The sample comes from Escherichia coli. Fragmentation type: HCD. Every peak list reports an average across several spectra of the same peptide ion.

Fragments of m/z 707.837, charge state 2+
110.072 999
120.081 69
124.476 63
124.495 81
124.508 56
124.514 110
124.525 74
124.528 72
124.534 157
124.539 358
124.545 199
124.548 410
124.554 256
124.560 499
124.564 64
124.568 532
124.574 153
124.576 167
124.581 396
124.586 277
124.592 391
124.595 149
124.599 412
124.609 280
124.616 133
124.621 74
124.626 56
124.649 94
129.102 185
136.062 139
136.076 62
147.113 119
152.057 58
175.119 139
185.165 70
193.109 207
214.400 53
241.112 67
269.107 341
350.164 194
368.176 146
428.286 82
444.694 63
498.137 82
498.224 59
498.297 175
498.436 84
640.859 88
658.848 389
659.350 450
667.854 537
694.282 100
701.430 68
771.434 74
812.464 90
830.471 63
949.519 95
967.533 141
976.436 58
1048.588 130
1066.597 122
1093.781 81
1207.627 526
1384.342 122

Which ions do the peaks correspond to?
110.072 immonium H, 175.119 y1+, 241.112 a2+, 269.107 b2+, 350.164 b3-H2O+, 368.176 b3+, 658.848 precursor-H3PO4++, 659.350 precursor-H3PO4++ isotope, 701.430 y6+, 812.464 y7-H2O+, 830.471 y7+

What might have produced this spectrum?
HMVH(+79.97)ELVSNLR
Certainty: 0.99

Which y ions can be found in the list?
y1, y6 and y7.